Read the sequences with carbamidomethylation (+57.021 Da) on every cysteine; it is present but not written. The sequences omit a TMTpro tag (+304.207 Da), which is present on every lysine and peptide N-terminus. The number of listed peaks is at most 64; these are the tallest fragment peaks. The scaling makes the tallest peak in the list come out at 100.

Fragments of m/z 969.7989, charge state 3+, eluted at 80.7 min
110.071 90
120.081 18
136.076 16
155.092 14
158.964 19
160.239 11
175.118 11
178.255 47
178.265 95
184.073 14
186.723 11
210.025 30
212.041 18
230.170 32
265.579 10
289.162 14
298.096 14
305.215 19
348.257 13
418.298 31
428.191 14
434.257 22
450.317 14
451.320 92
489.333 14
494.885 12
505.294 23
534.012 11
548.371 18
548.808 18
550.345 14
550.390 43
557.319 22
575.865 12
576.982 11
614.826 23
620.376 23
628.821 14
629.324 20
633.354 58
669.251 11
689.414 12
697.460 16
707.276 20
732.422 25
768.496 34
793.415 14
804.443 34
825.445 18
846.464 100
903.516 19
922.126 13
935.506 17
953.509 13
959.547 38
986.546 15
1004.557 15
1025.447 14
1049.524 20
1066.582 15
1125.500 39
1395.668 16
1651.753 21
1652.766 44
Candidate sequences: {"EAQVNIHCPCGLVTAFVECEGGR": "99%"}
Modified residues: only the fixed ones | Formula: C116[13C]7H196N34[15N]2O39S3 | Calculated monoisotopic mass: 2906.3798 Da | Error: -1.7 ppm | Backbone bonds with an ion: 12 of 22 | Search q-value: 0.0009 | Source protein: Trans-L-3-hydroxyproline dehydratase (L3hypdh, Q9CXA2) | Order taken from the database: P9-V13, T14-V17, E18-E20
Labelled peaks: y1 at 175.118; y3 at 289.162; y6 at 707.276; y10 at 1125.500; y15 at 1651.753; b1 at 434.257; b2 at 505.294; b3 at 633.354; b4 at 732.422; b5 at 846.464; b6 at 959.547; b7²⁺ at 548.808; b8²⁺ at 628.821; imm(H) at 110.071; imm(F) at 120.081; intact tag at 305.215; b8²⁺ isotope at 629.324

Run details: The sample derives from Mus musculus. Conditions of this sample: material: heart. The protease used was trypsin. Spectra were acquired by HCD fragmentation; the instrument was Orbitrap Fusion Lumos.